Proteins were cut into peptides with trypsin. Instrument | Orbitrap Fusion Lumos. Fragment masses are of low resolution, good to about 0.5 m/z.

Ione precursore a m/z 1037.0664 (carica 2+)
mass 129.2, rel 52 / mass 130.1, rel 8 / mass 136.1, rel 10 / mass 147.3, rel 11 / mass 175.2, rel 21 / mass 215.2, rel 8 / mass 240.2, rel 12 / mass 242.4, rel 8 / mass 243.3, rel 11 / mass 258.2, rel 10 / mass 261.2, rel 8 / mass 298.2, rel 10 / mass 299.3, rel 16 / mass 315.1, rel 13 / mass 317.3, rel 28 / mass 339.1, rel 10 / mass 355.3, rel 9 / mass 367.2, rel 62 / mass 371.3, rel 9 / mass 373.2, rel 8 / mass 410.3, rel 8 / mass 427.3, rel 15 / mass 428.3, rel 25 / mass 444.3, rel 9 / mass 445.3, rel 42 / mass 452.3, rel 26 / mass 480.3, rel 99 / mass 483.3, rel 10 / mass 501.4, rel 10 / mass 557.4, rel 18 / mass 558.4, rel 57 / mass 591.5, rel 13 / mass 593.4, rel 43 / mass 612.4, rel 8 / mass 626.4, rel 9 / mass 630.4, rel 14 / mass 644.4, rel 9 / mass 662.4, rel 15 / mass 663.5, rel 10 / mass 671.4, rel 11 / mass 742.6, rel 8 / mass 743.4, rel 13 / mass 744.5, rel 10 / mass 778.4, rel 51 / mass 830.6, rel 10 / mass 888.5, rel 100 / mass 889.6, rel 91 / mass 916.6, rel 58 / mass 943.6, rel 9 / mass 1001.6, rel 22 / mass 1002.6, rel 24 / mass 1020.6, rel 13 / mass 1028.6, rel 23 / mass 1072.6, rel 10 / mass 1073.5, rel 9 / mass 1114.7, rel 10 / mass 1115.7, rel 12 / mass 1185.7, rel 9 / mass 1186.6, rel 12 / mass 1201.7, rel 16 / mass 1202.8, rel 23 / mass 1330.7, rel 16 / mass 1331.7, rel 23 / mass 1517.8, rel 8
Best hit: LEKGESVESLIPEAFAVVR
How sure: uncertain, 50%
Also possible: IEKGESVESLIPEAFAVVR (uncertain, 50%)
The sequence fits with Ile and with Leu.
Fragment annotation under the best match: 175.2 = y(1), 215.2 = a(2), 243.3 = b(2), 355.3 = y(3)-H2O, 371.3 = b(3), 373.2 = y(3), 410.3 = b(4)-H2O, 427.3 = y(4)-NH3, 428.3 = b(4), 444.3 = y(4), 480.3 = b(9)++, 501.4 = y(9)++, 557.4 = b(5), 591.5 = y(5), 593.4 = b(11)++, 626.4 = b(6)-H2O, 644.4 = b(6), 662.4 = y(6), 743.4 = b(7), 888.5 = y(8), 1001.6 = y(9), 1072.6 = b(10), 1114.7 = y(10), 1185.7 = b(11), 1201.7 = y(11), 1330.7 = y(12)